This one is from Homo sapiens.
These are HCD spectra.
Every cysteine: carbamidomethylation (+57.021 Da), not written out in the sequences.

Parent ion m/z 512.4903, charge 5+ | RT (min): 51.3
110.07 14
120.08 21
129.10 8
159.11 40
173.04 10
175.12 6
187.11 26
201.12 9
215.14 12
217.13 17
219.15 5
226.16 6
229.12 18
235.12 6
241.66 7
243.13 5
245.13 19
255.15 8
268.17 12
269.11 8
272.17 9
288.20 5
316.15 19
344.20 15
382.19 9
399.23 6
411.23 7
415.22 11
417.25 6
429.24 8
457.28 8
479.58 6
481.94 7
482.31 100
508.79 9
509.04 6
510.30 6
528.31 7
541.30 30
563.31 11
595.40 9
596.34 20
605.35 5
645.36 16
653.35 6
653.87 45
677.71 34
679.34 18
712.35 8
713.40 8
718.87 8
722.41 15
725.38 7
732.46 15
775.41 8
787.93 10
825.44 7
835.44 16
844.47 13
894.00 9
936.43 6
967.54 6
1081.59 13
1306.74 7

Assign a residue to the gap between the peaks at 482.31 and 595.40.
Subtraction gives 113.09, which matches the residue mass of leucine or isoleucine (L/I) (113.08).

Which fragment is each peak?
175.12: y(1)+ +R
272.17: y(2)+ +P
482.31: y(4)+ +PL
241.66: y(4)++
595.40: y(5)+ +I
732.46: y(6)+ +H
1081.59: y(9)+ +PHD
541.30: y(9)++
605.35: y(10)++ +K
1306.74: y(11)+ +P
653.87: y(11)++
722.41: y(12)++ +H
481.94: y(12)+++
787.93: y(13)++ +M
844.47: y(14)++ +L
563.31: y(14)+++
894.00: y(15)++ +V
596.34: y(15)+++
967.54: y(16)++ +F
645.36: y(16)+++
677.71: y(17)+++ +P
187.11: b(2)+ +VS
415.22: b(4)+ +VE
528.31: b(5)+ +L
255.15: y(2)-NH3+
713.40: y(12)-H2O++
268.17: b(3)-H2O+
510.30: b(5)-H2O+
159.11: a(2)+
201.12: internal VE-CO
215.14: internal EL-CO
217.13: internal PF-CO
226.16: internal PK
229.12: internal VE
235.12: internal HP
243.13: internal EL
245.13: internal PF
269.11: internal MH
316.15: internal SVE
344.20: internal PFV
382.19: internal LMH
429.24: internal SVEL
457.28: internal LPFV
712.35: internal PKPHDH
725.38: internal PFVLMH
110.07: imm(H)
120.08: imm(F)

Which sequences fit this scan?
VSVELPFVLMHPKPHDHIPLPR (0.99)

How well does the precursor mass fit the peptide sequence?
The theoretical value, m/z 512.4871, yields a relative error of +6.2 ppm.